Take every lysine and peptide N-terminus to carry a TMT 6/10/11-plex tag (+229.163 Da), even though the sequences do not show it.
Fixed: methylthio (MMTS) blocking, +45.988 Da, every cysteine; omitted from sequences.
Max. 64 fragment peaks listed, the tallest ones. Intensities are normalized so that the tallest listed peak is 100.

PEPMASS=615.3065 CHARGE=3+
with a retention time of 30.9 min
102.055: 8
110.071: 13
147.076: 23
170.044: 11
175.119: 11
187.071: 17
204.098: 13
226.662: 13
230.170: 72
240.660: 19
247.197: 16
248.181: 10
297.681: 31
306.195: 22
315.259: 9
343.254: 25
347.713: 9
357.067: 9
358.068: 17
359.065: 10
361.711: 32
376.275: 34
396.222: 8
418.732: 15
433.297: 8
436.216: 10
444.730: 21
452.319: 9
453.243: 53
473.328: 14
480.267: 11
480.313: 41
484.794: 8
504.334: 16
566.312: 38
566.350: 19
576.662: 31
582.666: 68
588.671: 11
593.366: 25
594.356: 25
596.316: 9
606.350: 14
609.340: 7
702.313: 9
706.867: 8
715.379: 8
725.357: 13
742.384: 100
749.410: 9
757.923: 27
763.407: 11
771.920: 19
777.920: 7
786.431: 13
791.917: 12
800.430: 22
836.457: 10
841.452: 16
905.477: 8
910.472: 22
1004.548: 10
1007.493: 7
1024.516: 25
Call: LHNQNS[+79.9663]VPRDGLGQ (secure)
Mods: phosphorylation on S6; Chemical formula: C71[13C]4H124N24[15N]O27P; Mass error: +2.0 ppm; Matched intensity: 53%; Cleavages seen: 9 of 13; Observed mass: 1842.898 Da; Stretches of unproven order: P8-L12
Peak labels: 110.071 (Imm-H), 147.076 (y1), 187.071 (y2-NH3), 204.098 (y2), 230.170 (intact tag), 240.660 (b2++), 297.681 (b3++), 315.259 (a1), 343.254 (b1), 361.711 (b4++), 418.732 (b5++), 452.319 (a2), 453.243 (b6-H3PO4++), 480.313 (b2), 594.356 (b3), 596.316 (internal PRDGLG), 715.379 (b11-H3PO4++), 725.357 (y7-NH3), 742.384 (y7), 771.920 (b12-H3PO4++), 800.430 (b13-H3PO4++), 836.457 (b5), 841.452 (y8), 905.477 (b6-H3PO4), 910.472 (y9-H3PO4), 1004.548 (b7-H3PO4), 1024.516 (y10-H3PO4)

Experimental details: Organism of origin: Mus musculus. Recorded for this sample: strain: C57BL/6J; material: quadriceps muscle; extract: TiO2 phosphopeptide enrichment (acetyl-lysine flow-through); sex: male; mixed groups: young, aged, aged + Corylin, pooled reference. The peptides come from proteins digested with trypsin. Run on Orbitrap Fusion Lumos.